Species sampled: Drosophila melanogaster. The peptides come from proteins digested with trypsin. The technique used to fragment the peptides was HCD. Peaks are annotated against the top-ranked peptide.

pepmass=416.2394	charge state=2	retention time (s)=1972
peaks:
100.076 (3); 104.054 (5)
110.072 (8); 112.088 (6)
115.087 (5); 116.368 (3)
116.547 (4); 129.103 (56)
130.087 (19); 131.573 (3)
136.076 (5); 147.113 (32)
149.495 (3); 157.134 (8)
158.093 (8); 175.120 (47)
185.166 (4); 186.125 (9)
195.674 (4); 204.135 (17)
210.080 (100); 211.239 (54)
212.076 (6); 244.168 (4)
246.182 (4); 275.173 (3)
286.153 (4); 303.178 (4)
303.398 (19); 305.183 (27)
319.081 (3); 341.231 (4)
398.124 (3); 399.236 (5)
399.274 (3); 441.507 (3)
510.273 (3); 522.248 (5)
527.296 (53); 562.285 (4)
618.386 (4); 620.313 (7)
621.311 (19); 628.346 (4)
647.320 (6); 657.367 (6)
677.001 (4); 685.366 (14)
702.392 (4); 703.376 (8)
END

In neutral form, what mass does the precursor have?
In daltons, 830.464, from (m/z − 1.00728) × 2.

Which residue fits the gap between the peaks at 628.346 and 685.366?
The separation is 57.020, consistent with glycine (G) at residue mass 57.021.

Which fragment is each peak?
147.113 [y1 +K], 204.135 [y2 +G], 305.183 [y3 +T], 562.285 [y6 +AAD], 341.231 [b3 +RLA], 527.296 [b5 +AD], 628.346 [b6 +T], 685.366 [b7 +G], 129.103 [y1-H2O], 130.087 [y1-NH3], 186.125 [y2-H2O], 510.273 [b5-NH3], 657.367 [a7], 112.088 [imm R-NH3]

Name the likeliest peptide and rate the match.
RLAADTGK (confidence 99%)

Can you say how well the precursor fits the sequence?
Against the calculated m/z of 416.2378, the error is +3.9 ppm.

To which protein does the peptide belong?
ADP,ATP carrier protein (sesB, Q26365), residues 155 to 162.